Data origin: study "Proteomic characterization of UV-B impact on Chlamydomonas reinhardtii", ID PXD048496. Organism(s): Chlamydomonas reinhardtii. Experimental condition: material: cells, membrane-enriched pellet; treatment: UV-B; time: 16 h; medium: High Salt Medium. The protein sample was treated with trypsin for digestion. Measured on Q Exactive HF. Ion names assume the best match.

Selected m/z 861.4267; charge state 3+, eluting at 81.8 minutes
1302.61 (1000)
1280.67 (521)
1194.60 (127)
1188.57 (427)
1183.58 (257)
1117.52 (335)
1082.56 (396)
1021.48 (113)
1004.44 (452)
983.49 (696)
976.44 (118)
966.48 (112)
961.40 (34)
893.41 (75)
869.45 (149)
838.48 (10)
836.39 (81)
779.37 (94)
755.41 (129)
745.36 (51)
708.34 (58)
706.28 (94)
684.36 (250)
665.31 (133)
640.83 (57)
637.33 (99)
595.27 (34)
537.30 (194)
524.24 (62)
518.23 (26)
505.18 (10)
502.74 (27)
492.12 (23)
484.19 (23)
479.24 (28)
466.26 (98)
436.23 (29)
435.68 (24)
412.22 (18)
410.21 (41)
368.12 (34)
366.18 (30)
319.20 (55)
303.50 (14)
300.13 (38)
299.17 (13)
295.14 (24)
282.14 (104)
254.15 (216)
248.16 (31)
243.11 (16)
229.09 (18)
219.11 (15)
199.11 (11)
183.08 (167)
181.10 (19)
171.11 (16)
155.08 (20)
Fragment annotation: {"y2 +TK": 248.16, "y3 +A": 319.20, "y4 +F": 466.26, "y5 +A": 537.30, "y6 +F": 684.36, "y7 +A": 755.41, "y8 +N": 869.45, "y9 +N": 983.49, "y10 +V": 1082.56, "y12 +PT": 1280.67, "y12++": 640.83, "b2 +(+27.99)-GP": 183.08, "b3 +V": 282.14, "b4 +Q": 410.21, "b5 +N": 524.24, "b6 +L": 637.33, "b9 +DDH": 1004.44, "b9++": 502.74, "b10 +L": 1117.52, "b11 +A": 1188.57, "b12 +N": 1302.61, "y9-NH3": 966.48, "a2": 155.08, "a3": 254.15, "int. PT-CO": 171.11, "int. PT-H2O": 181.10, "int. PT": 199.11, "int. AF": 219.11, "int. NN": 229.09, "int. QN": 243.11, "int. LAN": 299.17, "int. NNA": 300.13, "int. FAF": 366.18, "int. DDH": 368.12, "int. NPTV": 412.22, "int. HLAN": 436.23}
Assignment: (+27.99)-GPVQNLDDHLANPTVNNAFAFATK (0.85)
Molecular formula: C114H172N32O37 | Theoretical neutral mass: 2581.2561 Da | Mass error: +0.8 ppm | Bonds covered: 18 of 23 | Neutral mass: 2581.258 Da | Residues whose order the peaks leave open: G1-P2, D7-H9, P13-T14, T23-K24